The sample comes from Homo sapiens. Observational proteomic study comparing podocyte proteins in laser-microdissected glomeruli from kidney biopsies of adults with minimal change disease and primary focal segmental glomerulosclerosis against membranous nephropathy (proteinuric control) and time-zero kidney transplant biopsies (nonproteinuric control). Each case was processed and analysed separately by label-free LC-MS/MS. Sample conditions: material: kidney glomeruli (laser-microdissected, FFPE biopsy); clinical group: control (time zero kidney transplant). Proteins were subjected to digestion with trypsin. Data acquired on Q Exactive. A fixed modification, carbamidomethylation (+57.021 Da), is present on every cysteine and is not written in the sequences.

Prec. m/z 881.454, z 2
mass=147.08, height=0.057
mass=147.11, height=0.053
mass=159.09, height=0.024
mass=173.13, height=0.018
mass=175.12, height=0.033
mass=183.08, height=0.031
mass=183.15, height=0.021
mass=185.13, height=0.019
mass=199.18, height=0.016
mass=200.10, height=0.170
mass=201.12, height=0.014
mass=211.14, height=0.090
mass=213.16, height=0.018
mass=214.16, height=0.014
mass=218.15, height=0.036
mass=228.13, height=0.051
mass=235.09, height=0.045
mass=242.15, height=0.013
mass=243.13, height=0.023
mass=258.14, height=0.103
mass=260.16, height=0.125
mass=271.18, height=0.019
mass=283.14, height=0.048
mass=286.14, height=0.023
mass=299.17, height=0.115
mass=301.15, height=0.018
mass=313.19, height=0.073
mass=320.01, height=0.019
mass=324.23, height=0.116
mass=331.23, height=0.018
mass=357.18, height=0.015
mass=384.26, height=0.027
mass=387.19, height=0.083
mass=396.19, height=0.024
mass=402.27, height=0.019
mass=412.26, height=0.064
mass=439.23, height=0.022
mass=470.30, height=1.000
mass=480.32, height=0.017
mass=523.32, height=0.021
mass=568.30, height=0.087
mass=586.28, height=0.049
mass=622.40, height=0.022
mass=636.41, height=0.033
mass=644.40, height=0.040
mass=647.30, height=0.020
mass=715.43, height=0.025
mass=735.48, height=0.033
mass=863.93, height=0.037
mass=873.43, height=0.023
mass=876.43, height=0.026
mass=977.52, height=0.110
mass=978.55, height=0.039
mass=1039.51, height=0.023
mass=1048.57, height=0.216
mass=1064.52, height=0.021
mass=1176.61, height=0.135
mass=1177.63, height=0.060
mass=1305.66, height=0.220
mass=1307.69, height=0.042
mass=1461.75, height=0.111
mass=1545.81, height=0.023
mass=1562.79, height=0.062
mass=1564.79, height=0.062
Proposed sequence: AQTK[Formyl]EQADFALEALAK
How sure: tentative, 45%
Other possibilities: AQTK[Formyl]EQADFAIEALAK (tentative, 45%)
Measured neutral mass: 1760.893 Da
Assignments, assuming the first: 147.11 (y1) | 183.08 (b2-NH3) | 200.10 (b2) | 201.12 (y2-NH3) | 218.15 (y2) | 283.14 (b3-H2O) | 301.15 (b3) | 331.23 (y3) | 384.26 (y4-H2O) | 387.19 (TK[Formyl]E internal) | 402.27 (y4) | 439.23 (b4-H2O) | 586.28 (b5) | 644.40 (y6) | 715.43 (y7) | 977.52 (y9) | 1048.57 (y10) | 1305.66 (y12) | 1461.75 (y13) | 1562.79 (y14)